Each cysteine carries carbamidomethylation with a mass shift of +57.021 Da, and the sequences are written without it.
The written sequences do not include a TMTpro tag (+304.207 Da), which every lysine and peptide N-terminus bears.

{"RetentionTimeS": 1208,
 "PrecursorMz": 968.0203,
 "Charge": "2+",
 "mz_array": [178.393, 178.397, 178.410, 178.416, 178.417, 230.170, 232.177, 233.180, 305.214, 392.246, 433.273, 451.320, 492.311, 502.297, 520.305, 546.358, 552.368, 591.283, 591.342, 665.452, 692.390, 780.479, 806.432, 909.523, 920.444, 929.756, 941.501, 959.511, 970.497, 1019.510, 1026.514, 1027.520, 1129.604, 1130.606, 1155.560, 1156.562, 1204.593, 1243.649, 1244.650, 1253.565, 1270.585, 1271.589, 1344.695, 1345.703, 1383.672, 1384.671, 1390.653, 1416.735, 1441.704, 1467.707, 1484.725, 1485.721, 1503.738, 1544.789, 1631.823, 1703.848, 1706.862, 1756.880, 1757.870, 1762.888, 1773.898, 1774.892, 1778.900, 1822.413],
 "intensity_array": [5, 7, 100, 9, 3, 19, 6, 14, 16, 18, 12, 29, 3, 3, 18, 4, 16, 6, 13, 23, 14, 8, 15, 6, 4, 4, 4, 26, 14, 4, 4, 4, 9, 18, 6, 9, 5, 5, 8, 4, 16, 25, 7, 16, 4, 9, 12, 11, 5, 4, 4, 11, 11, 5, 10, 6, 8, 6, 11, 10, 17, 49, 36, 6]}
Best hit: SQATNYGEDLTK
ID confidence: very high
Chemical formula: C71[13C]14H137N17[15N]4O29; Monoisotopic mass: 1934.0242 Da; Mass error: +0.9 ppm; Intensity explained: 37%; Cleavages seen: 10 of 11; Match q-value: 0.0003; Protein: Reticulocalbin-1 (RCN1, Q15293); Protein positions: 315-326; Organism: Homo sapiens; Observed mass: 1934.026 Da
Peaks accounted for: 305.214 intact tag, 392.246 b1, 451.320 y1, 492.311 a2, 502.297 b2-18, 520.305 b2, 552.368 y2, 591.342 b3, 665.452 y3, 692.390 b4, 780.479 y4, 806.432 b5, 909.523 y5, 959.511 precursor-17(2+), 1026.514 b7, 1027.520 b7 isotope, 1129.604 y7, 1155.560 b8, 1243.649 y8, 1253.565 b9-17, 1270.585 b9, 1271.589 b9 isotope, 1344.695 y9, 1383.672 b10, 1484.725 b11

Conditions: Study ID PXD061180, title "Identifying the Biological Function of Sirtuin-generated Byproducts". Sample: Homo sapiens. Conditions of this sample: strain: HCT116; material: cell lysate; extract: soluble fraction after 48-58 °C heat gradient; multiplexed treatments: water control, O-acetyl-ADP-ribose, ADP-ribose, nicotinamide, NAD, AMP (1 mM each). The digest was prepared with trypsin. Mass spectrometer Orbitrap Fusion Lumos, fragmentation HCD.